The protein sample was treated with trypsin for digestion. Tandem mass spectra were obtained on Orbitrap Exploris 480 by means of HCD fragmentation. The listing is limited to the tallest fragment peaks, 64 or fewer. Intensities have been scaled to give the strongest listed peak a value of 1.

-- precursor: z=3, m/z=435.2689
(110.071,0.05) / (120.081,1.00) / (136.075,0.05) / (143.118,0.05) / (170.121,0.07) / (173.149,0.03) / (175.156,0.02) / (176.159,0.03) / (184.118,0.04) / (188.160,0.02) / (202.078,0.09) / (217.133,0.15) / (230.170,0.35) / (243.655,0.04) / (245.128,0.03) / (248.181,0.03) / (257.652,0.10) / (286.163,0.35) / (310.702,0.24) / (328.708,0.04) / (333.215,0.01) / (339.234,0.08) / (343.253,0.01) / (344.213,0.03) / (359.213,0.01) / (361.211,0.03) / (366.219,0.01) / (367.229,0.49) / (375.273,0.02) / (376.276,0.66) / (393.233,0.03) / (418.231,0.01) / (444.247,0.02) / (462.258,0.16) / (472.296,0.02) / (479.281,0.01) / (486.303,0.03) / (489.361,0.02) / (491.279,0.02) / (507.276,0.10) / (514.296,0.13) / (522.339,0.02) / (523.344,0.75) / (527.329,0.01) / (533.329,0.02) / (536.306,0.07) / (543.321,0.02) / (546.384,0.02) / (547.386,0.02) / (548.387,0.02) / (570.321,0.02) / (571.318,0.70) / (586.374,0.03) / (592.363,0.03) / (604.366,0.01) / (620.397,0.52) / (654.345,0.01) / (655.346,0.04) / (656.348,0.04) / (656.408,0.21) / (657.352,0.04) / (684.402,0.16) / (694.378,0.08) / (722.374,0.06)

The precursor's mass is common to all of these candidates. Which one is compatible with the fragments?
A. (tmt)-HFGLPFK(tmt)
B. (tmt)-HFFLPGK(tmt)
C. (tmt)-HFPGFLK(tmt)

Choice A, (tmt)-HFGLPFK(tmt).

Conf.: 95%
Assigned peaks: 110.071: immonium H, 120.081: immonium F, 184.118: b1 2+, 217.133: int. PF-CO, 230.170: cleaved tag, 245.128: int. PF, 257.652: b2 2+, 286.163: b3 2+, 310.702: y3 2+, 339.234: a1, 367.229: b1, 376.276: y1, 486.303: a2, 514.296: b2, 523.344: y2, 543.321: a3, 571.318: b3, 620.397: y3, 656.408: a4, 684.402: b4